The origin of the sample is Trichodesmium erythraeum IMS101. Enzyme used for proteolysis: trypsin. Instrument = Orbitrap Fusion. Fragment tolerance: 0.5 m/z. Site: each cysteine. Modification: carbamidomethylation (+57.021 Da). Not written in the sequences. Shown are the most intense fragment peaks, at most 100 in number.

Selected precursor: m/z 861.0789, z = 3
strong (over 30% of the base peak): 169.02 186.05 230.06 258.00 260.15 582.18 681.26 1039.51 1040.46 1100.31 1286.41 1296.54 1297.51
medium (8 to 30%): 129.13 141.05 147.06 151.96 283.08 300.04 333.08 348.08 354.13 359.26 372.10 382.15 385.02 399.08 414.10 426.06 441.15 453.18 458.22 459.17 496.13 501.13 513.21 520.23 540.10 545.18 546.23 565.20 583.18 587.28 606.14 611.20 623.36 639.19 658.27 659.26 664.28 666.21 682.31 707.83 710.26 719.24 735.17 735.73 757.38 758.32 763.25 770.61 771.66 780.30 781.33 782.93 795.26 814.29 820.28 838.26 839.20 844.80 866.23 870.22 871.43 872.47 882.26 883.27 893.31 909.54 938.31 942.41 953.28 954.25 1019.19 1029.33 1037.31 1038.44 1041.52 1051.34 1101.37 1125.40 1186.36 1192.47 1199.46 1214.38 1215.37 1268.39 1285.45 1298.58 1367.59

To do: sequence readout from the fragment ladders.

Precursor at m/z 861.0789 and 3+, hence neutral mass 2580.215 Da.

y ions, from the C-terminus, starting at water plus a proton (19.018):
y1 147.06: +128.04 = K/Q
y2 260.15: +113.09 = L/I
y3 359.26: +99.11 = V
y4 458.22: +98.96 = V
y5 587.28: +129.06 = E
y6 658.27: +70.99 = A
y7 757.38: +99.11 = V
y8 871.43: +114.05 = N
y9 942.41: +70.98 = A
y10 1039.51: +97.10 = P
y11 1199.46: +159.95 = C(+57.02)
y12 1296.54: +97.08 = P
y13 1367.59: +71.05 = A
Gap from the last y ion to MH+: 1213.63 = a stretch of undetermined residues

b-ion series, N-terminus onward, starting at 1.007 (a proton):
b2 186.05: +185.04 = a gap consistent with A + N, or G + K/Q
b3 333.08: +147.03 = F
b? 1051.34: +718.26 = a stretch of undetermined residues
b? 1214.38: +163.04 = Y
b? 1285.45: +71.07 = A

Sequence with mass gaps: [185.04 Da]F[718.26 Da]YAPCPANVAEVVL(K/Q). Mass does not tell L from I, so L stands for either.

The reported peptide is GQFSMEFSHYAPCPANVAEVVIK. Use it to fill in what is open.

Gap 185.04 -> GQ (185.080)
Gap 718.26 -> SMEFSH (718.274)
The whole peptide comes to 2580.214 Da, against 2580.215 measured.

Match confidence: 99%
Fragment ions:
- 147.06: y1
- 169.02: b2-NH3
- 186.05: b2
- 230.06: y4++
- 260.15: y2
- 333.08: b3
- 359.26: y3
- 458.22: y4
- 520.23: y10++
- 587.28: y5
- 658.27: y6
- 757.38: y7
- 758.32: y7 M+1
- 820.28: b14++
- 871.43: y8
- 872.47: y8 M+1
- 942.41: y9
- 1039.51: y10
- 1040.46: y10 M+1
- 1051.34: b9
- 1186.36: a10
- 1199.46: y11
- 1214.38: b10
- 1215.37: b10 M+1
- 1285.45: b11
- 1296.54: y12
- 1297.51: y12 M+1
- 1367.59: y13